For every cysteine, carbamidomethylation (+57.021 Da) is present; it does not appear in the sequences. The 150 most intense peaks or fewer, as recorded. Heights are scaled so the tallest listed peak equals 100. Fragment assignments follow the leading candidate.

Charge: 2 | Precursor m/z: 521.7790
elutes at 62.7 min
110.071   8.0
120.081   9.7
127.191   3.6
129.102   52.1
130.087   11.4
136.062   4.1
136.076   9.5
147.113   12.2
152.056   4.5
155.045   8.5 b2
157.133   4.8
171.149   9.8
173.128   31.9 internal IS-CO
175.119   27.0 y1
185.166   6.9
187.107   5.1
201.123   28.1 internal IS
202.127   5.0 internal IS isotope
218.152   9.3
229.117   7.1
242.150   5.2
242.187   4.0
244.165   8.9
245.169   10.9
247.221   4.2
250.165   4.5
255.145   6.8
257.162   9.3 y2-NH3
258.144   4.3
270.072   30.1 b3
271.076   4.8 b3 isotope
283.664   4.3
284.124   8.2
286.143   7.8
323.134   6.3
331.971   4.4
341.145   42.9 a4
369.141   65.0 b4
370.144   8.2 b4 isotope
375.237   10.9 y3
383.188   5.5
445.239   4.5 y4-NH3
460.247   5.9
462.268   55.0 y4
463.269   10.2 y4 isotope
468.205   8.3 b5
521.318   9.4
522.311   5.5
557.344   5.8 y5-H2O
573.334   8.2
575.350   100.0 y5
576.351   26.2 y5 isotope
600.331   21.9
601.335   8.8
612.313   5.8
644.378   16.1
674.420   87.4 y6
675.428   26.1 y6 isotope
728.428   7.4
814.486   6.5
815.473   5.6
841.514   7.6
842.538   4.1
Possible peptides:
1. GN[Ammonia-loss]DVVISTVR: 0.70

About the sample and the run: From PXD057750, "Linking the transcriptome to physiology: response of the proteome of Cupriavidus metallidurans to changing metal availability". Origin (species): Cupriavidus metallidurans CH34. Experimental condition: medium: Tris-buffered mineral salt medium with sodium gluconate. Cleavage enzyme: trypsin. The mass spectrometer used was Orbitrap Exploris 480, with HCD as the fragmentation method.